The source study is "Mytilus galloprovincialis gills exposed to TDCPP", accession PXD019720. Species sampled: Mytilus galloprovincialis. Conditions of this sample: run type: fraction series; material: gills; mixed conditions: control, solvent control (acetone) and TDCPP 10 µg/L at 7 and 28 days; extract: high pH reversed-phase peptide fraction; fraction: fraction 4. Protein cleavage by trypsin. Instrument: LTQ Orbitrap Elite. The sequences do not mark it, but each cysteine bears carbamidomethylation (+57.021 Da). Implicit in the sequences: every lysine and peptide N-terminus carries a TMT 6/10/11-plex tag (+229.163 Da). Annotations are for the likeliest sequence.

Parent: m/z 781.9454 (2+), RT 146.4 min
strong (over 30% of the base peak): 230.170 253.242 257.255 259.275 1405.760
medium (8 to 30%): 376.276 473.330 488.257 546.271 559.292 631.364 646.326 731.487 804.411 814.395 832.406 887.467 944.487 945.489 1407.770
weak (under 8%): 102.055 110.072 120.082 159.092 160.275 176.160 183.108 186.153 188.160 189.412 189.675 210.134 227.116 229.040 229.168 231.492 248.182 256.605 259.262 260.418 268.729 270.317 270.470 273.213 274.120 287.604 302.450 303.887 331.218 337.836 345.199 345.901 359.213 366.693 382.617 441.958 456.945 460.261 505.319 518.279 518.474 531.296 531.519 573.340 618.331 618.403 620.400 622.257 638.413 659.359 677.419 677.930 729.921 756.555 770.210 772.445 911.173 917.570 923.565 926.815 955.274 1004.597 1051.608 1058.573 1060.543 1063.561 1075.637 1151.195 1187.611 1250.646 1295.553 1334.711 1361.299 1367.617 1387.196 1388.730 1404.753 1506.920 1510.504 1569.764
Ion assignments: 230.170 is whole tag, 945.489 is b6+, 646.326 is b4+, 832.406 is b5+, 804.411 is a5+, 376.276 is y1+, 488.257 is b2+, 559.292 is b3+, 731.487 is y4+, 814.395 is b5-H2O+, 359.213 is b1+, 618.403 is y3+, 505.319 is y2+, 917.570 is y5+, 331.218 is a1+, 1187.611 is b8+, 1004.597 is y6+, 618.331 is a4+, 1075.637 is y7+, 1058.573 is b7+, 460.261 is a2+, 531.296 is a3+, 159.092 is immonium W, 102.055 is immonium E
Peptide call: EEASWLLEK [secure]
Molecular formula: C66[13C]8H117N13[15N]2O21; Monoisotopic mass: 1561.8758 Da; Share of listed intensity explained: 31%; Bonds covered: 8 of 8; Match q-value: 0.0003; Residues whose order the peaks leave open: none